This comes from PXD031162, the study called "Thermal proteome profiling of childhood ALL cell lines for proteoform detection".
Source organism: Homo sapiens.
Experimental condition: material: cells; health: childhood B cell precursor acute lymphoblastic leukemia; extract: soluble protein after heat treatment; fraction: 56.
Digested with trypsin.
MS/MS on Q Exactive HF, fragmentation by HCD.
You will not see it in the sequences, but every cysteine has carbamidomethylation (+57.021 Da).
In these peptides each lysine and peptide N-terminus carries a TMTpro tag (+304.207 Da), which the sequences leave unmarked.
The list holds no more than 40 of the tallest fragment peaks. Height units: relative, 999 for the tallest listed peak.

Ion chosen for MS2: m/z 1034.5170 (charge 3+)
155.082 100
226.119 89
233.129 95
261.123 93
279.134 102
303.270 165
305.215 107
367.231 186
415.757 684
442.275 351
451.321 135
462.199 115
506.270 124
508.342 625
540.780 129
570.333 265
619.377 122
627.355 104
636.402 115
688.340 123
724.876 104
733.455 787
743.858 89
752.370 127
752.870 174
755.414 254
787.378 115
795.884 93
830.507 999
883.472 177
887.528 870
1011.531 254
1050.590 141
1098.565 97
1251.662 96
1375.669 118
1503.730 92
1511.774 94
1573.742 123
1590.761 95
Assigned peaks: y5 830.507, y6 887.528, y4 733.455, y5 2+ 415.757, y2 508.342, b1 442.275, b2 570.333, b4 755.414, b6 1011.531, y4 2+ 367.231, b5 883.472, b10 2+ isotope 752.870, y7 1050.590, y1 451.321, b7-H2O 2+ 540.780, b10 2+ 752.370, b6 2+ 506.270, b9 2+ 688.340, b11-NH3 1573.742, y3-NH3 619.377, b9 1375.669, int. PYSN 462.199, y3 636.402, b11-NH3 2+ 787.378, whole tag 305.215, b3 627.355, int. GP 155.082, b7 1098.565, y9 1251.662, b11 1590.761, int. PY-CO 233.129, y11 1511.774, int. PY 261.123, b11 2+ 795.884, b10 1503.730, int. PQ 226.119, b10-NH3 2+ 743.858
Proposed peptide: HQGQQQSYNQSPYSNYGPPQGK (0.99)
Chemical formula: C123[13C]14H203N35[15N]4O43; Theoretical neutral mass: 3100.5248 Da; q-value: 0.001; Protein: Interleukin enhancer-binding factor 3 (ILF3, Q12906); Location: 752-773; Precursor neutral mass: 3100.529 Da; Cleavage: one end was not made by the enzyme; Residues whose order the peaks leave open: Y8-N9, P12-Y13, S14-N15